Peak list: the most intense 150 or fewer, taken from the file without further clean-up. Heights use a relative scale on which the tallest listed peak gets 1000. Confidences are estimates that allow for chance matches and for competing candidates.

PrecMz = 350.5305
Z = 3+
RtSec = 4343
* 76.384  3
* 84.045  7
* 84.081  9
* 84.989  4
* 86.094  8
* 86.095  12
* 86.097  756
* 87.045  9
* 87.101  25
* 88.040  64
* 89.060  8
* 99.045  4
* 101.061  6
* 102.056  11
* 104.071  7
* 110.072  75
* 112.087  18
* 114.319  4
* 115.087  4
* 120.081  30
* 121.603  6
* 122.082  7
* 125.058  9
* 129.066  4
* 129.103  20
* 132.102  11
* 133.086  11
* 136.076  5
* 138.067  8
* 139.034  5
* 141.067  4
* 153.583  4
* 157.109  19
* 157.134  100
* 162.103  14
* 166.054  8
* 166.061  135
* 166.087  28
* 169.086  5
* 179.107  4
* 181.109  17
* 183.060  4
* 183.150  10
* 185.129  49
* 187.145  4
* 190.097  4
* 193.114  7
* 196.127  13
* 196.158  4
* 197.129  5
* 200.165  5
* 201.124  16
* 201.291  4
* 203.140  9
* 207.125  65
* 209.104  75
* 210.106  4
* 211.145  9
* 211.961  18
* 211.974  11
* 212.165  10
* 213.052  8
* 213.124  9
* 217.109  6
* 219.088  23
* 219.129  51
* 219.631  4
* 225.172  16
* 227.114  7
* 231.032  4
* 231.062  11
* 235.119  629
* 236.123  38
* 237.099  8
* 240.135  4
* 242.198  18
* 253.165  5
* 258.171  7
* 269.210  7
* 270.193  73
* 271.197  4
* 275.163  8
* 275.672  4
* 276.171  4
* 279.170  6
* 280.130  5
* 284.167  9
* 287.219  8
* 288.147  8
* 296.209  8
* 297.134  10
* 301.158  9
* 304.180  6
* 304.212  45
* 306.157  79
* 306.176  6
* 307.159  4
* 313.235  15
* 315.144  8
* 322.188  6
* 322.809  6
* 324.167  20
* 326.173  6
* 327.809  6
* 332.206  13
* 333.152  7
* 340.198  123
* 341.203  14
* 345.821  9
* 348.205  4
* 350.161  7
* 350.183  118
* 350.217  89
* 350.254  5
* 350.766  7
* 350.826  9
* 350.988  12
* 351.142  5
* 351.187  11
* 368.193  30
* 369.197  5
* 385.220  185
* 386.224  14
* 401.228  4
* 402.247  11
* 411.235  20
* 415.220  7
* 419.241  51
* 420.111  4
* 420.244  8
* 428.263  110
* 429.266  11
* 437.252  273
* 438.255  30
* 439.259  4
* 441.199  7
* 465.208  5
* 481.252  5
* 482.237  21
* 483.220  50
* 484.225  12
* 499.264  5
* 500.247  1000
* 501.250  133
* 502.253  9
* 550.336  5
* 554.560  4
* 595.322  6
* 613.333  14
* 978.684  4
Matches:
1. RLDDLPHAL, 0.99
Mods: none; Chemical formula: C46H76N14O14; Monoisotopic mass: 1048.5665 Da; Error: +3.0 ppm; Intensity explained: 75%; Species: Homo sapiens; Precursor neutral mass: 1048.570 Da
Annotation: Imm-L/I (86.097) | Imm-L/I iso1 (87.101) | Imm-D (88.040) | Imm-H (110.072) | Imm-R-NH3 (112.087) | y1+ (132.102) | HA-CO internal (181.109) | LP-CO internal (183.150) | y2-H2O+ (185.129) | b3++ (193.114) | y2+ (203.140) | PH-CO internal (207.125) | HA internal (209.104) | HA internal iso1 (210.106) | LP internal (211.145) | y4++ (219.129) | y4++ iso1 (219.631) | DD internal (231.062) | PH internal (235.119) | PH internal iso1 (236.123) | a2+ (242.198) | b2-NH3+ (253.165) | b2+ (270.193) | b2+ iso1 (271.197) | y5++ (275.672) | PHA internal (306.157) | PHA internal iso1 (307.159) | y3-H2O+ (322.188) | DLP internal (326.173) | y3+ (340.198) | y3+ iso1 (341.203) | LPH internal (348.205) | b3-NH3+ (368.193) | b3-NH3+ iso1 (369.197) | b3+ (385.220) | b3+ iso1 (386.224) | b7-H2O++ (415.220) | y4-H2O+ (419.241) | y4-H2O+ iso1 (420.244) | y4+ (437.252) | y4+ iso1 (438.255) | y4+ iso2 (439.259) | DDLP internal (441.199) | b4-H2O+ (482.237) | b4-NH3+ (483.220) | b4-NH3+ iso1 (484.225) | b4+ (500.247) | b4+ iso1 (501.250) | b4+ iso2 (502.253) | y5+ (550.336) | b5-H2O+ (595.322) | b5+ (613.333)

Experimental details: The sample under study is from Homo sapiens. Experimental condition: strain: HAP1; material: cultured cells; extract: HLA class I immunopeptides (W6/32 immunoprecipitation). Was there a digestion step? No, the peptides were measured without protease treatment. Mass spectrometer: Q Exactive HF. Fragmentation method: HCD.